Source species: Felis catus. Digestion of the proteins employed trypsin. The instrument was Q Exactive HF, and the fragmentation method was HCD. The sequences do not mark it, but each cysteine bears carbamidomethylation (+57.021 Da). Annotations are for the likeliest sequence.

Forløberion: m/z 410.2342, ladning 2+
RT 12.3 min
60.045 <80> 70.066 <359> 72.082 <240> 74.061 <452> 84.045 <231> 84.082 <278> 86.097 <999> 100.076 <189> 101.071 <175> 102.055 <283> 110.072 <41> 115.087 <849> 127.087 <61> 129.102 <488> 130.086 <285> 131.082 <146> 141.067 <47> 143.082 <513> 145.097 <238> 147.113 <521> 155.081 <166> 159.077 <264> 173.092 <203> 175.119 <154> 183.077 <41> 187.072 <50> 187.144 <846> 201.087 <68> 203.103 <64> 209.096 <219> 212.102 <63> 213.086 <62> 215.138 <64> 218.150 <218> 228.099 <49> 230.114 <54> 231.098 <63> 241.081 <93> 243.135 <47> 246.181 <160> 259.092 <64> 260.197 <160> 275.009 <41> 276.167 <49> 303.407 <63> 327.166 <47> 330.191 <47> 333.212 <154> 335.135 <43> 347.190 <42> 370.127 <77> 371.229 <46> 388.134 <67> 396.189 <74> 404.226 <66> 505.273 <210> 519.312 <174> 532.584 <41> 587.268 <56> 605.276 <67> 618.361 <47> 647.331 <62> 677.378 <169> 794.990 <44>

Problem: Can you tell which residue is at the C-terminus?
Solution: K, that is, lysine.

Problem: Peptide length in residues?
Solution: It has 9 residues.

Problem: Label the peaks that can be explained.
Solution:
147.113 → y1 +K
246.181 → y2 +V
333.212 → y3 +S
519.312 → y5 +SV
677.378 → y7 +SA
143.082 → b2 +AA
230.114 → b3 +S
129.102 → y1-H2O
130.086 → y1-NH3
330.191 → y7-H2O^2
212.102 → b3-H2O
115.087 → a2
60.045 → imm(S)
72.082 → imm(V)
84.082 → imm(K-NH3)

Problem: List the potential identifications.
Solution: AASASVSVK
Probability correct: 99%
Next best: none

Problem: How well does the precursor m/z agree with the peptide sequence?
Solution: With a calculated m/z of 410.2322, the error comes to +5.0 ppm.

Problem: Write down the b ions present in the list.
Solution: b2 and b3.

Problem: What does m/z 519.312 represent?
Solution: The peak at m/z 519.312 is y5: the last 5 residues (SVSVK), charge 1+.